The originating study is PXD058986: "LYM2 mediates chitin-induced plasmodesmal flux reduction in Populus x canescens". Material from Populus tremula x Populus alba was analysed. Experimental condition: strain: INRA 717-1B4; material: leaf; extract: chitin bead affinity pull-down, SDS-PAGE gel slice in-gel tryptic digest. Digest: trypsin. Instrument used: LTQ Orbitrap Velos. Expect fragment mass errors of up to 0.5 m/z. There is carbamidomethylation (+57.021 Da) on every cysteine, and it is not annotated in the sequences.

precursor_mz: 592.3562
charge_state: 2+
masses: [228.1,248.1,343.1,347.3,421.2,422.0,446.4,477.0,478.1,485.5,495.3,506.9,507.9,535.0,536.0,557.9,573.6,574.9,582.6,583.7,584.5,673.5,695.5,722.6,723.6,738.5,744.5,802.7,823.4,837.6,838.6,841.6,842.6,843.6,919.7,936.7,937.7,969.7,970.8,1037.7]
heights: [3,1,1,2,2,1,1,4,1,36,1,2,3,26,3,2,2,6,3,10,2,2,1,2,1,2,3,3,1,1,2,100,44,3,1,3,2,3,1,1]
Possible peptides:
  DVKPANIVVTK (50%)
  DVKPANLVVTK (50%)
I/L variants: identical fragment masses.
Neutral mass: 1182.698 Da
Interpreted peaks under the best match: {"347.3": "y3", "744.5": "y7", "841.6": "y8", "969.7": "y9", "485.5": "y9++", "535.0": "y10++", "936.7": "b9", "1037.7": "b10", "583.7": "precursor-H2O++", "842.6": "y8 isotope", "937.7": "b9 isotope", "970.8": "y9 isotope"}